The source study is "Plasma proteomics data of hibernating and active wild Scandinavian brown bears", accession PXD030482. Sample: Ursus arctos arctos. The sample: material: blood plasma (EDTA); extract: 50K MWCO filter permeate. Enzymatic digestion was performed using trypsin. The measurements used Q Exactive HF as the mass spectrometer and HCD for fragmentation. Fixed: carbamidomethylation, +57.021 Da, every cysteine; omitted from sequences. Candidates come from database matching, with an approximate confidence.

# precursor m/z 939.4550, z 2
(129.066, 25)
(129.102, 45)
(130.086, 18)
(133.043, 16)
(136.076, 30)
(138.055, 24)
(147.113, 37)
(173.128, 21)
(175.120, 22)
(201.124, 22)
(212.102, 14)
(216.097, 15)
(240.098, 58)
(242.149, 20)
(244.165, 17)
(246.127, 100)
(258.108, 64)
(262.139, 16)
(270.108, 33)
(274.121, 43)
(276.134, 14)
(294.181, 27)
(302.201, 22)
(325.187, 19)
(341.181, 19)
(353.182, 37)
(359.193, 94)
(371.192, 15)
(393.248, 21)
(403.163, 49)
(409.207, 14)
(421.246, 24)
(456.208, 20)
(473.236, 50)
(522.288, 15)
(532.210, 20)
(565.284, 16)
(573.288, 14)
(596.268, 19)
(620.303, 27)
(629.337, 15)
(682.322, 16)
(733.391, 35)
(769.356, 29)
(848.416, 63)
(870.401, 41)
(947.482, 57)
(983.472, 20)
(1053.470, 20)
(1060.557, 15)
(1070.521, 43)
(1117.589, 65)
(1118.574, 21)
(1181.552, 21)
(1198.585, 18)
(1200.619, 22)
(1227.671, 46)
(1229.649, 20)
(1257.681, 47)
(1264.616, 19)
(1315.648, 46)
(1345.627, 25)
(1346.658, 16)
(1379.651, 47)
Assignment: EQLQDM(+15.99)GLVDLFNPDK (99%)
Molecular formula: C81H128N20O29S
Calculated monoisotopic mass: 1876.8877 Da
Error: +4.1 ppm
Intensity explained: 46%
Bond coverage: 14 of 15
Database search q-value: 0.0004
Order not fixed by the main ion series: E1-Q2
Fragment annotation:
(129.066, 25) = ?
(129.102, 45) = y1-H2O
(130.086, 18) = y1-NH3
(133.043, 16) = ?
(136.076, 30) = ?
(138.055, 24) = ?
(147.113, 37) = y1
(173.128, 21) = ?
(175.120, 22) = ?
(201.124, 22) = ?
(212.102, 14) = ?
(216.097, 15) = ?
(240.098, 58) = b2-H2O
(242.149, 20) = ?
(244.165, 17) = ?
(246.127, 100) = ?
(258.108, 64) = b2
(262.139, 16) = y2
(270.108, 33) = ?
(274.121, 43) = ?
(276.134, 14) = ?
(294.181, 27) = ?
(302.201, 22) = ?
(325.187, 19) = ?
(341.181, 19) = y3-H2O
(353.182, 37) = b3-H2O
(359.193, 94) = y3
(371.192, 15) = b3
(393.248, 21) = ?
(403.163, 49) = ?
(409.207, 14) = ?
(421.246, 24) = ?
(456.208, 20) = y4-NH3
(473.236, 50) = y4
(522.288, 15) = ?
(532.210, 20) = ?
(565.284, 16) = ?
(573.288, 14) = ?
(596.268, 19) = b5-H2O
(620.303, 27) = y5
(629.337, 15) = ?
(682.322, 16) = ?
(733.391, 35) = y6
(769.356, 29) = ?
(848.416, 63) = y7
(870.401, 41) = ?
(947.482, 57) = y8
(983.472, 20) = ?
(1053.470, 20) = ?
(1060.557, 15) = y9
(1070.521, 43) = ?
(1117.589, 65) = y10
(1118.574, 21) = ?
(1181.552, 21) = ?
(1198.585, 18) = ?
(1200.619, 22) = y11-CH4SO
(1227.671, 46) = ?
(1229.649, 20) = ?
(1257.681, 47) = ?
(1264.616, 19) = y11
(1315.648, 46) = y12-CH4SO
(1345.627, 25) = ?
(1346.658, 16) = ?
(1379.651, 47) = y12